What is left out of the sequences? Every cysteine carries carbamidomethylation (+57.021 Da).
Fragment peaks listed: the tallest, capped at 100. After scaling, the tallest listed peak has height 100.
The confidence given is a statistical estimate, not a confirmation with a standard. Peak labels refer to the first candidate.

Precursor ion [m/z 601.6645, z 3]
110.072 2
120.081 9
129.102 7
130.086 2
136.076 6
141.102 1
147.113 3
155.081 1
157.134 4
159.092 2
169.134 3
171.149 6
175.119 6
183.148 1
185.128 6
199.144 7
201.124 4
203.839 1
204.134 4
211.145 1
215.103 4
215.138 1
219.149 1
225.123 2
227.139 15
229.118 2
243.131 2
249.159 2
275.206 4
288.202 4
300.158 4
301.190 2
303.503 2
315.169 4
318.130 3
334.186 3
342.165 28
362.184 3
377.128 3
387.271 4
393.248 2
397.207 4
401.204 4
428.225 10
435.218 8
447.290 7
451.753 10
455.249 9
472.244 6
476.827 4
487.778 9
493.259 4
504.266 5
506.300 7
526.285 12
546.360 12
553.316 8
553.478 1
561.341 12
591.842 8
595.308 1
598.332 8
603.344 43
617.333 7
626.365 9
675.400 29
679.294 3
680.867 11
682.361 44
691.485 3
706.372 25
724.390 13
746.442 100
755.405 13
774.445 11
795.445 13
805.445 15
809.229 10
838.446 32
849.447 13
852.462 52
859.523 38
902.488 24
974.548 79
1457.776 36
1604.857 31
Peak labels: 147.113 = y(1) +K, 428.225 = y(4) +SGH, 626.365 = y(6) +VV, 755.405 = y(7) +E, 852.462 = y(8) +P, 561.341 = b(5), 838.446 = b(7) +YN, 129.102 = y(1)-H2O, 130.086 = y(1)-NH3, 110.072 = Imm-H, 136.076 = Imm-Y
Assignment: KGVYLYNLPEVVSGHK
How sure: 0.99
PTMs: none
Molecular formula: C84H131N21O23
Error: -0.6 ppm
Cleavages seen: 7 of 15
Taxon: Chlamydomonas reinhardtii
Precursor neutral mass: 1801.972 Da

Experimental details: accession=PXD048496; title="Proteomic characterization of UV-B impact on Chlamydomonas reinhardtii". Sample: Chlamydomonas reinhardtii. Cells disrupted with glass beads; membrane-enriched pellet solubilized in SDS/Laemmli, stacked in NuPAGE gel, in-gel trypsin digestion; nanoLC-MS/MS on a C18 column with 120-min gradient, Q Exactive HF, label-free. The peptides result from digestion with trypsin. Recorded on Q Exactive HF.